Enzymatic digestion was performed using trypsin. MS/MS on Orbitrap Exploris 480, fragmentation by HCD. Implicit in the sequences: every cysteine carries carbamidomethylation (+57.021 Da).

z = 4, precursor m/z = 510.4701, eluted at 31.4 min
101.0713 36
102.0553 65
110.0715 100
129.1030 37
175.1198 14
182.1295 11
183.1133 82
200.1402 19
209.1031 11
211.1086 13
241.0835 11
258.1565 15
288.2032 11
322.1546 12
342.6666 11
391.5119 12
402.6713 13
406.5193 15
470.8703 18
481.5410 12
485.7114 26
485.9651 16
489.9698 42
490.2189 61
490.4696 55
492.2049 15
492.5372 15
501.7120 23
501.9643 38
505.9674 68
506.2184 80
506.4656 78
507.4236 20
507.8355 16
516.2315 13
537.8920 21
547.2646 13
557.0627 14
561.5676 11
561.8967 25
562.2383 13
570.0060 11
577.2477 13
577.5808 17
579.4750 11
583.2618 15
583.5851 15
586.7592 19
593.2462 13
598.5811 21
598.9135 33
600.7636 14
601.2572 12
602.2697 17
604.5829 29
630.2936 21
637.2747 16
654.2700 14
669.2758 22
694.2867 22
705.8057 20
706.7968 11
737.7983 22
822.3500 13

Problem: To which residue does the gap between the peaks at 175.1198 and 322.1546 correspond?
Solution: The residue matching the gap of 147.0348 is methionine (M) with oxidation, residue mass 147.0354.

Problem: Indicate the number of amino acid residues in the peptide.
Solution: It contains 16 residues.

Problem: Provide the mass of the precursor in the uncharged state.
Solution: Using (m/z − 1.00728) × 4, the mass is 2037.851 Da.

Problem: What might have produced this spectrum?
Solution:
#1 QVEAHHFCAHQNEEM[+15.9949]R (99%)

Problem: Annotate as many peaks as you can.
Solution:
175.1198	y1
322.1546	y2
694.2867	y5
822.3500	y6
669.2758	y10++
737.7983	y11++
492.2049	y11+++
537.8920	y12+++
561.5676	y13+++
604.5829	y14+++
406.5193	b10+++
258.1565	y2-CH4SO
562.2383	y4-H2O
402.6713	y6-H2O++
637.2747	y10-CH4SO++
705.8057	y11-CH4SO++
211.1086	b2-NH3
547.2646	b5-H2O
342.6666	b6-H2O++
600.7636	b10-NH3++
101.0713	a1
200.1402	a2
505.9674	parent-H2O++++
506.2184	parent-NH3++++
102.0553	imm E
110.0715	imm H
492.5372	y11+++ iso1
506.4656	parent-NH3++++ iso1